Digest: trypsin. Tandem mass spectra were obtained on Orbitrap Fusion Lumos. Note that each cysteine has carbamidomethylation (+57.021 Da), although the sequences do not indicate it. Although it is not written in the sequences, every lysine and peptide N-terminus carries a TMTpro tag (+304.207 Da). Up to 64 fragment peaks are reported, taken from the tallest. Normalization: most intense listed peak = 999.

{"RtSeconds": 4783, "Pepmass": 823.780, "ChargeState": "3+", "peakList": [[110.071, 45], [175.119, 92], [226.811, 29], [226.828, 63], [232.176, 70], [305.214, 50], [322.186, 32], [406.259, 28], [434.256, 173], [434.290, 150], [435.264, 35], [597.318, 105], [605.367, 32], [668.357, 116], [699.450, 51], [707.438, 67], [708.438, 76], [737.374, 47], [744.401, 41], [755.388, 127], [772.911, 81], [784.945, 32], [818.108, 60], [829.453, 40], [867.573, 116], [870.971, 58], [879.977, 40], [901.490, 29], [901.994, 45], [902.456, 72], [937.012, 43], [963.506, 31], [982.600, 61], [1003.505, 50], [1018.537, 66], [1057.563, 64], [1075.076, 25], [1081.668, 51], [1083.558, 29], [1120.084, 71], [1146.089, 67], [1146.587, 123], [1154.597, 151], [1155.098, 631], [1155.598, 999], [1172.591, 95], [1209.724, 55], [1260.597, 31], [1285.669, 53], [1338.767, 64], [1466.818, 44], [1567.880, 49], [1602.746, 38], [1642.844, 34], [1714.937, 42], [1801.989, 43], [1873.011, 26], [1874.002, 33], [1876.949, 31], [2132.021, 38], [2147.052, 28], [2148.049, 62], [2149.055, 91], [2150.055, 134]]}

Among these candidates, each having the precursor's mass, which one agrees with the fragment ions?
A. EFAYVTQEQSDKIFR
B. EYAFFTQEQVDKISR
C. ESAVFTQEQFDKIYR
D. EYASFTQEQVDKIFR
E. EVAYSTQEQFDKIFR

D

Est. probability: 99%
Fragment ions: 175.119: y1, 305.214: tag ion, 322.186: y2, 406.259: a1, 434.256: b1, 434.290: y4 2+, 597.318: b2, 605.367: y7 2+, 668.357: b3, 737.374: b4-H2O, 755.388: b4, 818.108: precursor-NH3 3+, 867.573: y4, 901.490: y12 2+, 901.994: y12 2+ 13C, 902.456: b5, 937.012: y13 2+, 982.600: y5, 1003.505: b6, 1018.537: y14 2+, 1081.668: y6, 1209.724: y7, 1260.597: b8, 1338.767: y8, 1466.818: y9, 1567.880: y10, 1602.746: b11, 1714.937: y11, 1873.011: y13, 1874.002: y13 13C